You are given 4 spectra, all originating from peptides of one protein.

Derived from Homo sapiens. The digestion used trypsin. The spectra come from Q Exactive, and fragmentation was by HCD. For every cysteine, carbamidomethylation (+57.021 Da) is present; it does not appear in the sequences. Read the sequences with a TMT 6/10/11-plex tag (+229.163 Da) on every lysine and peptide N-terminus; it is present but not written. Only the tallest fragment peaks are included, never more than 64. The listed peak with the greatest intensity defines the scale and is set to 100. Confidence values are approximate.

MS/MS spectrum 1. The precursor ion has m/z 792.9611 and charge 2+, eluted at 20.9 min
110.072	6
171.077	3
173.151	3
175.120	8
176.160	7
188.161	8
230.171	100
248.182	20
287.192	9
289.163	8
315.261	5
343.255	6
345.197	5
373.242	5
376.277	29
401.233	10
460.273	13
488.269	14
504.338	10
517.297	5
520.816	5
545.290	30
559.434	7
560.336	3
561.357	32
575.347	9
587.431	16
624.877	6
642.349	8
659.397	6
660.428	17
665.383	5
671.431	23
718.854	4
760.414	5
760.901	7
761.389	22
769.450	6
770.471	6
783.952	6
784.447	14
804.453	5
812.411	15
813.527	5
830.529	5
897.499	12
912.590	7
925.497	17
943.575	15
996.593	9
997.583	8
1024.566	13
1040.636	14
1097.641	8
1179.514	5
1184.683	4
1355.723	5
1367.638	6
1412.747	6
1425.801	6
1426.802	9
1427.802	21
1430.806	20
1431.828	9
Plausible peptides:
1. GNSGPP[+15.9949]GIVGQK: good
Assigned peaks: 230.17 (whole tag); 561.36 (y3); 545.29 (b4); 376.28 (y1); 925.50 (b8); 660.43 (y4); 812.41 (b7); 943.58 (y7); 488.27 (b3); 1040.64 (y8); 784.45 (p-NH3(2+)); 1024.57 (b9); 460.27 (a3); 897.50 (a8); 504.34 (y2); 401.23 (b2); 287.19 (b1); 1097.64 (y9); 642.35 (b5); 783.95 (p-H2O(2+)); 517.30 (a4); 520.82 (y8(2+)); 373.24 (a2); 830.53 (y6); 1184.68 (y10); 171.08 (int. P[+15.9949]G)

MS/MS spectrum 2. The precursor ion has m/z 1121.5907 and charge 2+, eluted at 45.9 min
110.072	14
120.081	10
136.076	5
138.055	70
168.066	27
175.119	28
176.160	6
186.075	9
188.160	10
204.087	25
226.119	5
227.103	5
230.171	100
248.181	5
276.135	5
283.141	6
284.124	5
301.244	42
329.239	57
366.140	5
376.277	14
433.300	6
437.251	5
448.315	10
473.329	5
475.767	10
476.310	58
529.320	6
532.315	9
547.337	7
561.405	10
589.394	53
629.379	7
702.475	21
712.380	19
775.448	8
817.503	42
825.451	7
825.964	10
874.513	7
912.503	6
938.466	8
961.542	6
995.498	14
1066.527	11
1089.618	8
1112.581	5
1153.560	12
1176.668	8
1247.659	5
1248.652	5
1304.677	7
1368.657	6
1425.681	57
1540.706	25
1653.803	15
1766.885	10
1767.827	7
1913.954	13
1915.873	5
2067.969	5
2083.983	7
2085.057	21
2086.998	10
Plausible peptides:
1. VFLIDGSQSAGPEFQYVR: firm
Assigned peaks: 230.17 (whole tag); 476.31 (b2); 1425.68 (y13); 329.24 (b1); 589.39 (b3); 301.24 (a1); 817.50 (b5); 175.12 (y1); 1540.71 (y14); 702.48 (b4); 712.38 (y5); 1653.80 (y15); 995.50 (y8); 1913.95 (y17); 1153.56 (y10); 1066.53 (y9); 561.41 (a3); 448.32 (a2); 1766.89 (y16); 120.08 (immonium F); 1176.67 (b9); 938.47 (y7); 1089.62 (b8); 874.51 (b6); 961.54 (b7); 1368.66 (y12); 136.08 (immonium Y); 1112.58 (p-H2O(2+)); 227.10 (int. PE); 284.12 (int. GPE); 437.25 (y3); 226.12 (int. AGP); 276.14 (int. FQ)

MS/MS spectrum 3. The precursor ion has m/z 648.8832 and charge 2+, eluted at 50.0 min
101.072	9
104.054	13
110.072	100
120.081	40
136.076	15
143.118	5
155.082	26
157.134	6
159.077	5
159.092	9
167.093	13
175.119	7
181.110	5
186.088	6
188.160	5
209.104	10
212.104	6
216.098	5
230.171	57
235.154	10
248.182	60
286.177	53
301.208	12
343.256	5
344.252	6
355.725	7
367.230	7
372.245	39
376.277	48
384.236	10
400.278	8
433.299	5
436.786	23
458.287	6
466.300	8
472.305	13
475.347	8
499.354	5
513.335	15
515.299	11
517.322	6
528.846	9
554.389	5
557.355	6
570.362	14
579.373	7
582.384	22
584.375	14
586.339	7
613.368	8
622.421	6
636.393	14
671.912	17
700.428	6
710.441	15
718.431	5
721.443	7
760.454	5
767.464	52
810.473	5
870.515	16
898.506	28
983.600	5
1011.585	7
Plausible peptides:
1. AAPLQGMLPGL: firm
Assigned peaks: 230.17 (whole tag); 286.18 (y3); 767.46 (b6); 372.25 (b2); 898.51 (b7); 582.38 (b4); 870.52 (a7); 710.44 (b5); 104.05 (immonium M); 301.21 (b1); 101.07 (immonium Q); 1011.59 (b8); 344.25 (a2); 554.39 (a4); 983.60 (a8)

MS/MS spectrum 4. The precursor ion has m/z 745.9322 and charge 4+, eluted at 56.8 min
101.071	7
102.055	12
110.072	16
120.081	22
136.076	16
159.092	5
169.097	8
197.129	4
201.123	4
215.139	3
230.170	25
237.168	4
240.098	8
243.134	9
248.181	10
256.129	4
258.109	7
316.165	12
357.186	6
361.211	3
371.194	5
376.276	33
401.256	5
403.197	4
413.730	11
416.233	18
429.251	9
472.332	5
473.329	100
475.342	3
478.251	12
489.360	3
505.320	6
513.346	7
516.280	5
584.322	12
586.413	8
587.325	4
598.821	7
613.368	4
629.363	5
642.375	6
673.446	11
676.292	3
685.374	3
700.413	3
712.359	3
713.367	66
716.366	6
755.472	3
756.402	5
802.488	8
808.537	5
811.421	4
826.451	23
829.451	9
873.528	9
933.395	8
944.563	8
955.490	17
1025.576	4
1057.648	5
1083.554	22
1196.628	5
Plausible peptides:
1. ADPAELEQIVLSPAFILAAESLPK: firm
Assigned peaks: 473.33 (y2); 713.37 (b5); 376.28 (y1); 230.17 (whole tag); 826.45 (b6); 120.08 (immonium F); 1083.55 (b8); 416.23 (b2); 955.49 (b7); 102.06 (immonium E); 584.32 (b4); 316.17 (int. PAF); 673.45 (y4); 243.13 (int. EL); 873.53 (y6); 429.25 (int. PAFI); 240.10 (int. EQ-H2O); 944.56 (y7); 802.49 (y5); 586.41 (y3); 169.10 (int. PA); 101.07 (immonium Q); 258.11 (int. EQ); 371.19 (int. LEQ); 1057.65 (y8); 1196.63 (b9); 613.37 (int. PAFILA); 256.13 (int. SPA); 201.12 (int. LS); 403.20 (int. SPAF); 237.17 (y2(2+)); 685.37 (a5); 215.14 (int. EL-CO)

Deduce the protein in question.
Collagen alpha-3(VI) chain (COL6A3, P12111).